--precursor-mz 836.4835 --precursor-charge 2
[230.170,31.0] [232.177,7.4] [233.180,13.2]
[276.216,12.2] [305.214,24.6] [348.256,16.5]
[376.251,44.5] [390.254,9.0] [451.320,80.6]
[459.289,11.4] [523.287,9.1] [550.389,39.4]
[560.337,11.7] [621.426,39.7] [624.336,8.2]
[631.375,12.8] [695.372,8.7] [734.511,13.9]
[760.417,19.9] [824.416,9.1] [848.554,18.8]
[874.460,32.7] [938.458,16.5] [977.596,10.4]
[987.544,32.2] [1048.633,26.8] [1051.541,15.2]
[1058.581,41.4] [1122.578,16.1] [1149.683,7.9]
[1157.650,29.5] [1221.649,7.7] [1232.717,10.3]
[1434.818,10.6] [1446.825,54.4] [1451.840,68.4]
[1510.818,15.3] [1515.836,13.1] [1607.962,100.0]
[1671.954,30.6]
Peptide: [TMTpro]-AM[Oxidation]TAENLAVK[TMTpro]
How sure: 0.99
PTMs: a TMTpro tag on the N-terminus, oxidation on M2 and a TMTpro tag on K10; Calculated mass: 1670.9522 Da; Error: +0.1 ppm; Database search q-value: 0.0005; Protein match: 3-ketoacyl-CoA thiolase, mitochondrial (ACAA2, P42765); Precursor neutral mass: 1670.952 Da
Fragment ions: 305.214 (tag ion); 348.256 (a1); 376.251 (b1); 451.320 (y1); 459.289 (b2-CH4SO); 523.287 (b2); 550.389 (y2); 560.337 (b3-CH4SO); 621.426 (y3); 624.336 (b3); 631.375 (b4-CH4SO); 695.372 (b4); 734.511 (y4); 760.417 (b5-CH4SO); 824.416 (b5); 848.554 (y5); 874.460 (b6-CH4SO); 938.458 (b6); 977.596 (y6); 987.544 (b7-CH4SO); 1048.633 (y7); 1051.541 (b7); 1058.581 (b8-CH4SO); 1122.578 (b8); 1149.683 (y8); 1157.650 (b9-CH4SO); 1221.649 (b9); 1232.717 (y9-CH4SO); 1671.954 (prec)

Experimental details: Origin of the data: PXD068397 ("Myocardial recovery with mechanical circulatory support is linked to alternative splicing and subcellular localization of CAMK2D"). Organism(s): Homo sapiens. Digestion was done with trypsin. What were the spectra measured on? Q Exactive HF-X. Fragment peaks have been charge-reduced to 1+ wherever their charge could be determined.